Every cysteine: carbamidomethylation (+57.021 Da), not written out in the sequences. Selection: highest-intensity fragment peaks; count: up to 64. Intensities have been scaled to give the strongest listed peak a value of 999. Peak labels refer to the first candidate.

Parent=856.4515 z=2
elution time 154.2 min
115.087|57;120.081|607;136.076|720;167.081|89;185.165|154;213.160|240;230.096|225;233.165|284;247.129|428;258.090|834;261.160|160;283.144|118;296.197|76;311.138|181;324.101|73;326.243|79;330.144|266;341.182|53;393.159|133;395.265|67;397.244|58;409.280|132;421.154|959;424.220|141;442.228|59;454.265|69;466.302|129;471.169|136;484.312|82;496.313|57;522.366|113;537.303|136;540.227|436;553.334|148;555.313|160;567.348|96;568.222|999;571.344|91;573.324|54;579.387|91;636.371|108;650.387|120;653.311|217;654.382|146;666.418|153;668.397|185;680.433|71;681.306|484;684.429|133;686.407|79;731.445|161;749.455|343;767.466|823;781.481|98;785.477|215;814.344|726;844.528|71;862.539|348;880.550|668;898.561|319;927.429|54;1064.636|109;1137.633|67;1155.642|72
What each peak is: imm(F) 120.08, imm(Y) 136.08, a2 185.17, b2 213.16, internal-PC-CO 230.10, internal-FI-CO 233.17, y2 247.13, internal-PC 258.09, internal-FI 261.16, internal-YF-CO 283.14, internal-YF 311.14, internal-CY 324.10, b3 326.24, internal-PCY 421.15, internal-YFI 424.22, b5-H2O 466.30, internal-CYF 471.17, b5 484.31, b6-H2O 553.33, internal-PCYF 568.22, b6 571.34, b7-H2O 666.42, internal-PCYFI 681.31, b7 684.43, b8-H2O 767.47, b8 785.48, y6 814.34, b9-H2O 880.55, b9 898.56, y7 927.43, b11-H2O 1137.63, b11 1155.64
Candidate: VLLGTSLTIPCYFID, probability 99%
PTMs: only the fixed ones
Elemental formula: C80H126N16O23S
Calculated monoisotopic mass: 1710.8902 Da
Share of listed intensity explained: 71%
Bond coverage: 9 of 14
Source protein: Aggrecan core protein (ACAN, P16112)
Precursor neutral mass: 1710.888 Da
Residues the ladder does not order: V1-L2, G4-T5, P10-C11, Y12-F13, I14-D15

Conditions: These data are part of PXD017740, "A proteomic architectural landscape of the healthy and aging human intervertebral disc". The biological source of the sample is Homo sapiens. Sample details: material: intervertebral disc; extract: 4M guanidine hydrochloride extract, tryptic peptides; fraction: high pH reversed-phase fraction 2. Digestion of the proteins employed trypsin. MS2 spectra: HCD, acquired on Orbitrap Fusion Lumos.